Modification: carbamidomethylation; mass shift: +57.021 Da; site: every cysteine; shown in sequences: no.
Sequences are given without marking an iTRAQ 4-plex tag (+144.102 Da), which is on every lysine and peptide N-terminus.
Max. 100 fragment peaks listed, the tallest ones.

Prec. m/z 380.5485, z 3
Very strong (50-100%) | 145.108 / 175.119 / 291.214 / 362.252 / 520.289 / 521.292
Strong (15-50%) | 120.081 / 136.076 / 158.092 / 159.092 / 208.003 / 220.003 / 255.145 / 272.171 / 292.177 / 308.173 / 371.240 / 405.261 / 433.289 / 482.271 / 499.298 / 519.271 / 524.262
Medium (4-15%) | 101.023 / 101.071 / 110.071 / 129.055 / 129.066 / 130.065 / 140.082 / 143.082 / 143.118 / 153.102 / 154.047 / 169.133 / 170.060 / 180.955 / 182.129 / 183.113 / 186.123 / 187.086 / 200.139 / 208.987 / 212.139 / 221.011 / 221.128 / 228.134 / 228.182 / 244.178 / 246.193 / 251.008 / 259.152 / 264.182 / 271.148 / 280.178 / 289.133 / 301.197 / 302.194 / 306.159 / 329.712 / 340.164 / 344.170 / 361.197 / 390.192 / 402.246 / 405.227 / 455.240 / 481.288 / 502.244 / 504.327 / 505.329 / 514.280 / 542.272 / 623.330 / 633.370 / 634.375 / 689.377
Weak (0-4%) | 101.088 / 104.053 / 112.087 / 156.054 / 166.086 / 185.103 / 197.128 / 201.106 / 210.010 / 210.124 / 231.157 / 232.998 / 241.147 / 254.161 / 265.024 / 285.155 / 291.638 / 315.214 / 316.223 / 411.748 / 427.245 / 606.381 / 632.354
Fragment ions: 101.071 imm(Q); 112.087 imm(R-NH3); 120.081 imm(F); 136.076 imm(Y); 145.108 cleaved tag; 158.092 y1-NH3; 175.119 y1; 186.123 y3++; 254.161 y2-H2O; 255.145 y2-NH3; 272.171 y2; 280.178 a1; 308.173 b1; 371.240 y3; 427.245 a2; 455.240 b2; 481.288 y4-H2O; 482.271 y4-NH3; 499.298 y4; 514.280 a3; 524.262 b3-H2O; 542.272 b3; 623.330 b4-H2O
What it could be:
#1 YFSVQVPR (confidence 0.99)
Modifications: only the fixed ones
Explained intensity: 35%
Backbone bonds with an ion: 7 of 7
Source protein: Cation channel sperm-associated targeting subunit tau (C2cd6, A0A5F8MPU3)
Precursor neutral mass: 1138.624 Da

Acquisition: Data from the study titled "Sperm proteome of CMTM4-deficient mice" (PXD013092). The sample under study is from Mus musculus. Digestion: trypsin. For these measurements the instrument was Q Exactive.